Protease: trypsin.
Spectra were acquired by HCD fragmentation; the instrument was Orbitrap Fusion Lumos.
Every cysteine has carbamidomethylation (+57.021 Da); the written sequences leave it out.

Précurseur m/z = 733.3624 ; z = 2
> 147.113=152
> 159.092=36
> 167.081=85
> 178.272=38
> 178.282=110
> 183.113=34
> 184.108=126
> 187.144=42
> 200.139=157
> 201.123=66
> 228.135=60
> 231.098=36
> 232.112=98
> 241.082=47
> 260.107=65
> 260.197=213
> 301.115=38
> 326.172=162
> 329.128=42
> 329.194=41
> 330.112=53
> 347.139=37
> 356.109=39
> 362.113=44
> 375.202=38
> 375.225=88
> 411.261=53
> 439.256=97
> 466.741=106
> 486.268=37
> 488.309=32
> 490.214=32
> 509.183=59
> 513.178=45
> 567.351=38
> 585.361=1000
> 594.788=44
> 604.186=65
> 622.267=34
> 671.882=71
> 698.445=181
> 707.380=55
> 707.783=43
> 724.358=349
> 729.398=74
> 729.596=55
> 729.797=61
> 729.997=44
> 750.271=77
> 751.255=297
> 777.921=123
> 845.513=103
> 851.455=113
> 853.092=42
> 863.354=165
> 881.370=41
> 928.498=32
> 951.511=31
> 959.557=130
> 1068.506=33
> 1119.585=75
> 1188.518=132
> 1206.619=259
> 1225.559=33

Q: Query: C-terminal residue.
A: Lysine, written K.

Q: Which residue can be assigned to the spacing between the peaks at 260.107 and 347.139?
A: Here the gap is 87.032, a match for serine (S) with its residue mass of 87.032.

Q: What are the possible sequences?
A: QMSCNFIPLDIK, probability 99%

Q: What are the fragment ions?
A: 147.113 = y1 | 232.112 = a2 | 260.107 = b2 | 260.197 = y2 | 326.172 = int PLD | 329.128 = b3-H2O | 330.112 = b3-NH3 | 347.139 = b3 | 362.113 = int SCN | 375.202 = int NFI | 375.225 = y3 | 439.256 = int IPLD | 488.309 = y4 | 509.183 = int SCNF | 567.351 = y5-H2O | 585.361 = y5 | 604.186 = b5-NH3 | 698.445 = y6 | 724.358 = p-H2O++ | 750.271 = b6-H2O | 751.255 = b6-NH3 | 845.513 = y7 | 863.354 = b7-H2O | 881.370 = b7 | 959.557 = y8 | 1119.585 = y9 | 1188.518 = b10-H2O | 1206.619 = y10

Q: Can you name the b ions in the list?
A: b2, b3 and b7.

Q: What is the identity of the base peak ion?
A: m/z 585.361 represents y5, namely the last 5 residues (PLDIK), charge 1+.

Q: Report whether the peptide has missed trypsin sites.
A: No, none.